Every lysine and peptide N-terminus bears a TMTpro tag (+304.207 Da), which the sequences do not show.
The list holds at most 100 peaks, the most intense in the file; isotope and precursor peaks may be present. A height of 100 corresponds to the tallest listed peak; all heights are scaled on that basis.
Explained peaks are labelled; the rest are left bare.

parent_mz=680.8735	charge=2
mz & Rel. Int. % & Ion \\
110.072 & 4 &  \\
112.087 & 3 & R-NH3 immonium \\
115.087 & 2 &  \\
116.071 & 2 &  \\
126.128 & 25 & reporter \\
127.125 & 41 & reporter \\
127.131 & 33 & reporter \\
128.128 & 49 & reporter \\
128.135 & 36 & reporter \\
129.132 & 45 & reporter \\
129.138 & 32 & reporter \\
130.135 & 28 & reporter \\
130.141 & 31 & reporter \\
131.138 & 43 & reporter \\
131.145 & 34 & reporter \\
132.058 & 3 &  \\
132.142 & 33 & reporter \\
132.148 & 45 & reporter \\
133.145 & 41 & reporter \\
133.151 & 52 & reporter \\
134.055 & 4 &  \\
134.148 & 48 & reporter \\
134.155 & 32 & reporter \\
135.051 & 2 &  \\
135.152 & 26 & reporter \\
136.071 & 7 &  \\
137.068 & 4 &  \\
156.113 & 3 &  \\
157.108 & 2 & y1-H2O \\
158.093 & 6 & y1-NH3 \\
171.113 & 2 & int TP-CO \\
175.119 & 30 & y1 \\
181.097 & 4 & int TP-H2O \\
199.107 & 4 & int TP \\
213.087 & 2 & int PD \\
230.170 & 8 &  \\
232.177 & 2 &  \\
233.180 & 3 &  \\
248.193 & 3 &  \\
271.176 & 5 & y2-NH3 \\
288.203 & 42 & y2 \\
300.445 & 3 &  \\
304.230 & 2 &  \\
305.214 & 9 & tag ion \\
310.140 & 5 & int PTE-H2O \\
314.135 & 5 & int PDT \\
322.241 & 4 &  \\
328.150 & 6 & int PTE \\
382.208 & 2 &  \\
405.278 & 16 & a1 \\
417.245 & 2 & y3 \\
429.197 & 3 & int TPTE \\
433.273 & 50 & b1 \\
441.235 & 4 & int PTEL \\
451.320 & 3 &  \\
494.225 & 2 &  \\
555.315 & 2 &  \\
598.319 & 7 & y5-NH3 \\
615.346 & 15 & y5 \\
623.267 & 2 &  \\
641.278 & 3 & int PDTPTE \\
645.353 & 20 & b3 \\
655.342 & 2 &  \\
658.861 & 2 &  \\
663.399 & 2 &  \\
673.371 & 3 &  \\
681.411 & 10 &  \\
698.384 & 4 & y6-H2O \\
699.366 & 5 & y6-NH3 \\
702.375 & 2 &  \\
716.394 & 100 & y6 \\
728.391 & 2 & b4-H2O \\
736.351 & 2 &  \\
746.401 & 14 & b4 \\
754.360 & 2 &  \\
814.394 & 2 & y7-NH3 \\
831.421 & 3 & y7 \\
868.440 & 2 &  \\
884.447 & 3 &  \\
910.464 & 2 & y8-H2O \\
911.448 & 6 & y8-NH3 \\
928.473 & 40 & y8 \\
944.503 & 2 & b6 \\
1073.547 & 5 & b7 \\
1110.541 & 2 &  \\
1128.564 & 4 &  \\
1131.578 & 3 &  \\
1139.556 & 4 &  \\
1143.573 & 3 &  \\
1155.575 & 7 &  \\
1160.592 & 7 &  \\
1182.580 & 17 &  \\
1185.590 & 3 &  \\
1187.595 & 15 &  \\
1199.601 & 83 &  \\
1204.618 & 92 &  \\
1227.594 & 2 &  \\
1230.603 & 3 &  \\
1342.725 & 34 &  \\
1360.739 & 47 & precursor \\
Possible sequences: {"QPDTPTELR": "near certain"}
Precursor mass error: +0.4 ppm
Bonds covered: 7 of 8
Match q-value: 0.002
Protein: Maleylacetoacetate isomerase (GSTZ1, O43708)
Location: 207-215
Observed mass: 1359.732 Da
Order not shown by the fragments: P5-T6

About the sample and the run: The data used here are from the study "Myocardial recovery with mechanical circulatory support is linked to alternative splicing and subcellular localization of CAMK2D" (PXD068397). The sample originates from Homo sapiens. The protease used was trypsin. Instrument: Q Exactive HF-X. Fragments with a clear isotope pattern were recalculated as singly charged ions.